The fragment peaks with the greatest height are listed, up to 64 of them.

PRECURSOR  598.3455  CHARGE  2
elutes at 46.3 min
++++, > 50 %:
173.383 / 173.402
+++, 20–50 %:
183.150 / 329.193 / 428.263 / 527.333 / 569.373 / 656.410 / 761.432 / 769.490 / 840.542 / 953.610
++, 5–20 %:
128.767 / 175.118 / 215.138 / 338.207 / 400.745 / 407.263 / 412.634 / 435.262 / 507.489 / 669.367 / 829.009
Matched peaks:
175.118  y1
329.193  y3
428.263  y4
435.262  b4
527.333  y5
669.367  b6
761.432  y7
Call: [Gln->pyro-Glu]-QLPIYAVVPGR
Assignment confidence: 0.99
Competing matches: none in contention
Chemical formula: C57H90N14O14
Calculated mass: 1194.6761 Da
Protein's organism: Ferrimicrobium acidiphilum
Stretches of unproven order: Q1-I4, Y5-A6, P9-G10

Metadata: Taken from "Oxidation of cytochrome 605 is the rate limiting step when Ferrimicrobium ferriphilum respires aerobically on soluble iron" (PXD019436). The sample was obtained from Ferrimicrobium acidiphilum DSM 19497. Experimental condition: run type: fraction series; strain: DSM 19497; material: cells; fraction: basic reverse phase fraction 02. Peptides were generated by digestion with trypsin. Fragmentation was carried out by HCD, with Orbitrap Fusion as the instrument.